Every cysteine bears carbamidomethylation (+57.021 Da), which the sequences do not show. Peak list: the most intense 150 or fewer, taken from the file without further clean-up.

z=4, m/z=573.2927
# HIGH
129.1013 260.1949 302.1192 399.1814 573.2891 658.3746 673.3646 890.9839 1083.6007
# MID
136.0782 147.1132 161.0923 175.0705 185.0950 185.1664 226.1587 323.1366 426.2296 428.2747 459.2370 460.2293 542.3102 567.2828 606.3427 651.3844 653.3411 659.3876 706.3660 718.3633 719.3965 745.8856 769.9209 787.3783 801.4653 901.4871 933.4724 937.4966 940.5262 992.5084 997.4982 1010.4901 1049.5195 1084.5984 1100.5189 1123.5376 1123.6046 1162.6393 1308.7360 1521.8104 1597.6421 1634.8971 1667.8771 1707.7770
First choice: TSSSM(ox)LEETPKPAEKPSVDLK
Probability: 0.90
Mods: oxidation on M5
Error: +0.3 ppm
Bonds covered: 9 of 20
Protein: Mucin-5AC isoform X1 (LOC109073807, A0A8C1L3K0)
Protein positions: 235-255
Organism: Cyprinus carpio
Fragment assignments: 129.1013: y1-H2O | 147.1132: y1 | 161.0923: a2 | 260.1949: y2 | 426.2296: int. KPAE | 542.3102: y10^2+ | 573.2891: parent^4+ | 606.3427: y11^2+ | 658.3746: y6 | 769.9209: y14^2+ | 890.9839: y16^2+ | 1083.6007: y10 | 1084.5984: y10 13C | 1308.7360: y12 | 1521.8104: y14-NH3 | 1667.8771: y15

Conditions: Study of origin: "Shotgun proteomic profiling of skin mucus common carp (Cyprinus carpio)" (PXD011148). Taxonomy: Cyprinus carpio. Recorded for this sample: material: skin mucus; treatment: non-exposed control; group: non-exposed control. Proteolytic enzyme: trypsin. Instrument | TripleTOF 5600.